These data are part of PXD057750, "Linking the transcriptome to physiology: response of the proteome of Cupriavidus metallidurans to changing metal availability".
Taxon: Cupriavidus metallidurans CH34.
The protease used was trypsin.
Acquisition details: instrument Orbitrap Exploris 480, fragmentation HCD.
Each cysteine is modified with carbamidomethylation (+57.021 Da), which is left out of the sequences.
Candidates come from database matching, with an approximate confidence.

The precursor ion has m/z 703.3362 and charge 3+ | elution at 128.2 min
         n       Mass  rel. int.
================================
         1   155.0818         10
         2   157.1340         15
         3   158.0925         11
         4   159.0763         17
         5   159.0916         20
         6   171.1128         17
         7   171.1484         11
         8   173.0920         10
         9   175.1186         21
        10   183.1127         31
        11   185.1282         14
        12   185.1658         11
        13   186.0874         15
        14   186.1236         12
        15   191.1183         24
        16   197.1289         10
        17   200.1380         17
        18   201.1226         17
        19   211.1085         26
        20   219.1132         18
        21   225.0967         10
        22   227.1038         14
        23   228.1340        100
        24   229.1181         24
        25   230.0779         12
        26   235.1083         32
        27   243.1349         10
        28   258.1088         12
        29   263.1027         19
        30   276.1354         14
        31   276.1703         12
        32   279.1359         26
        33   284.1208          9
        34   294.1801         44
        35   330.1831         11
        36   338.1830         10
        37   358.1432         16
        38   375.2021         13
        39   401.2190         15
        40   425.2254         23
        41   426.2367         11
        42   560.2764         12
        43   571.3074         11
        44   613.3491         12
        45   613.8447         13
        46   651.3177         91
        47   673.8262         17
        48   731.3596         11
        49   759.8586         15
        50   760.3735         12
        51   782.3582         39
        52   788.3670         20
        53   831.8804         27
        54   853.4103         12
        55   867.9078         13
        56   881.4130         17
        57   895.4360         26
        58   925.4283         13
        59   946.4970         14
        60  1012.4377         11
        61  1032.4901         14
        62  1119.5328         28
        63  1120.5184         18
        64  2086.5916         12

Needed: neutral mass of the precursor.
With 1.00728 as the proton mass, (m/z − 1.00728) × 3 = 2106.987 Da.

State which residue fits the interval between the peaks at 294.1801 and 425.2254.
The distance between the peaks is 131.0453, which fits the residue mass of methionine (M), 131.0405.

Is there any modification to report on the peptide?
Reportable modification: yes; deamidation on N8.

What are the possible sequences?
LNFASGGN(+0.98)GGISHLMPEMFK (probable, 95%)

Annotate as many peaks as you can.
y2 294.18, y3 425.23, y5 651.32, y6 782.36, y7 895.44, y8 1032.49, y9 1119.53, y9(2+) 560.28, y12(2+) 673.83, y14(2+) 759.86, y15(2+) 788.37, y16(2+) 831.88, b2 228.13, b3 375.20, y2-H2O 276.17, b2-NH3 211.11, a2 200.14, internal AS 159.08, internal GI 171.11, internal IS-H2O 183.11, internal FA-CO 191.12, internal IS 201.12, internal FA 219.11, internal SH 225.10, internal PE 227.10, internal GGN(+0.98) 230.08, internal ISH 338.18, internal MPE 358.14

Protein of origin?
Extra-cytoplasmatic solute receptor (bug, Q1LFC4), residues 183 to 202.

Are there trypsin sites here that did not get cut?
None.

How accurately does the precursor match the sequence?
Theoretical m/z 703.3362; mass error 0.0 ppm.